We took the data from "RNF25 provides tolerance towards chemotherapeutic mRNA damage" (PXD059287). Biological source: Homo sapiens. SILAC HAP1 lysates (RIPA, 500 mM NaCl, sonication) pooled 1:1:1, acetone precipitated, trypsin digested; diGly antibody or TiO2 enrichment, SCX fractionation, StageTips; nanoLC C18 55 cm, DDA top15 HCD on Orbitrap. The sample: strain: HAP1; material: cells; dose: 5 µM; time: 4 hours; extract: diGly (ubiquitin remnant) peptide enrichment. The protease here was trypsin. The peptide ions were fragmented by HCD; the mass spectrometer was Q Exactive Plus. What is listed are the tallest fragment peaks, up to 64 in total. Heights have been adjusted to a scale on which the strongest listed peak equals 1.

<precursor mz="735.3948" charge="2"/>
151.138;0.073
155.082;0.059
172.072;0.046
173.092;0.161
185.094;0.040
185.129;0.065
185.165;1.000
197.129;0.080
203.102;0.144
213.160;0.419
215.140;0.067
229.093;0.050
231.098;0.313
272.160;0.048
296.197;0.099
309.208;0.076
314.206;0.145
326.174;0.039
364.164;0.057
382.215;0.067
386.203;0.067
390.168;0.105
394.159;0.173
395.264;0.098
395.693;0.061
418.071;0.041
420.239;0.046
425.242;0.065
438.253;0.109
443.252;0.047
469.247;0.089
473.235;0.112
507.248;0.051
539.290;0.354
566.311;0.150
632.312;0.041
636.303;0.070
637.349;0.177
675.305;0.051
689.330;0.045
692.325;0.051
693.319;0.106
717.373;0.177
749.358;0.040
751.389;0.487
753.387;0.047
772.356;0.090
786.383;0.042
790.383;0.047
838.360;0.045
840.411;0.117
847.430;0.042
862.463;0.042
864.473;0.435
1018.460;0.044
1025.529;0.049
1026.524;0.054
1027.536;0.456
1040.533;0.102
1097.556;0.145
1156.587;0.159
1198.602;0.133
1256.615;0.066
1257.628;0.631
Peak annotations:
- y1, 151.138
- y3, 309.208
- y4, 438.253
- y5, 566.311
- y6, 637.349
- y7, 751.389
- y8, 864.473
- y9, 1027.536
- y10, 1156.587
- y11, 1257.628
- b2, 213.160
- b3, 314.206
- b4, 443.252
- y4-H2O, 420.239
- b3-H2O, 296.197
- b4-H2O, 425.242
- a2, 185.165
- int IT-H2O, 197.129
- int TE-CO, 203.102
- int IT, 215.140
- int TE, 231.098
- int TEY, 394.159
- int ITEY, 507.248
Assignment: VITEYLNAQESAK(+4.03) [99%]
Mods: a SILAC label on K13
Calculated monoisotopic mass: 1468.7711 Da
Mass error: +2.7 ppm
Share of listed intensity explained: 63%
Source protein: Staphylococcal nuclease domain-containing protein 1 (SND1, Q7KZF4)
Organism: Homo sapiens
Neutral mass: 1468.775 Da